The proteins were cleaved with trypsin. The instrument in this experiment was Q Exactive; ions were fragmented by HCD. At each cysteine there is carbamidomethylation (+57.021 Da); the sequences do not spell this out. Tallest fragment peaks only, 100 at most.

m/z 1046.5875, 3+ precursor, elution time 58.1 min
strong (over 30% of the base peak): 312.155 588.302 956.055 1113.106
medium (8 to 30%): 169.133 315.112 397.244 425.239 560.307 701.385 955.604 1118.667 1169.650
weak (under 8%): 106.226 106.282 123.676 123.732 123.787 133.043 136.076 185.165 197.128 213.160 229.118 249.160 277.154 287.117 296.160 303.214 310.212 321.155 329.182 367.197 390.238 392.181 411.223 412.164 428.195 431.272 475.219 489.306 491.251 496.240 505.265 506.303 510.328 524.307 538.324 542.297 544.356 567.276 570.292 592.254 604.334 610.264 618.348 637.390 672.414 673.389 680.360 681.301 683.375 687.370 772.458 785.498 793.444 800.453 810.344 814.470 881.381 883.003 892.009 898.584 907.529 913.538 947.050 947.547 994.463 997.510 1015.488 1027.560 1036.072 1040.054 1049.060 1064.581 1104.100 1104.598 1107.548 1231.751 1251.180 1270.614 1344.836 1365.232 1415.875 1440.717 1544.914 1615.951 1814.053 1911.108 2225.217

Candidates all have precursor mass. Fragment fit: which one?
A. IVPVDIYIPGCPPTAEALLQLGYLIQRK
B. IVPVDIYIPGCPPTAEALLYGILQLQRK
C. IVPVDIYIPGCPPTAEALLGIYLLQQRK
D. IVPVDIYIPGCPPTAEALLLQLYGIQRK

Answer: B (IVPVDIYIPGCPPTAEALLYGILQLQRK). Count of matched b and y ions: 26 for A, 30 for B, 27 for C and 26 for D.

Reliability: 99%
Explained peaks: [(303.214, "y2"), (431.272, "y3"), (544.356, "y4"), (672.414, "y5"), (785.498, "y6"), (898.584, "y7"), (955.604, "y8"), (1118.667, "y9"), (1231.751, "y10"), (1344.836, "y11"), (1415.875, "y12"), (1544.914, "y13"), (1615.951, "y14"), (1814.053, "y16"), (907.529, "y16++"), (1911.108, "y17"), (956.055, "y17++"), (1036.072, "y18++"), (1064.581, "y19++"), (2225.217, "y20"), (1113.106, "y20++"), (1169.650, "y21++"), (1251.180, "y22++"), (1365.232, "y24++"), (213.160, "b2"), (310.212, "b3"), (524.307, "b5"), (637.390, "b6"), (800.453, "b7"), (913.538, "b8"), (947.050, "y17-H2O++"), (947.547, "y17-NH3++"), (1027.560, "y18-NH3++"), (1104.100, "y20-H2O++"), (1104.598, "y20-NH3++"), (185.165, "a2"), (772.458, "a7"), (169.133, "internal VP-CO"), (197.128, "internal VP"), (229.118, "internal DI"), (249.160, "internal IY-CO"), (277.154, "internal IY"), (296.160, "internal PPT"), (312.155, "internal PVD"), (315.112, "internal PGC"), (367.197, "internal PPTA"), (390.238, "internal IYI"), (392.181, "internal DIY"), (411.223, "internal VPVD"), (412.164, "internal PGCP"), (425.239, "internal PVDI"), (428.195, "internal IPGC"), (491.251, "internal VDIY"), (496.240, "internal PPTAE"), (505.265, "internal DIYI"), (567.276, "internal PPTAEA"), (588.302, "internal PVDIY"), (610.264, "internal PGCPPT"), (701.385, "internal PVDIYI"), (133.043, "imm(C(cam))"), (136.076, "imm(Y)")]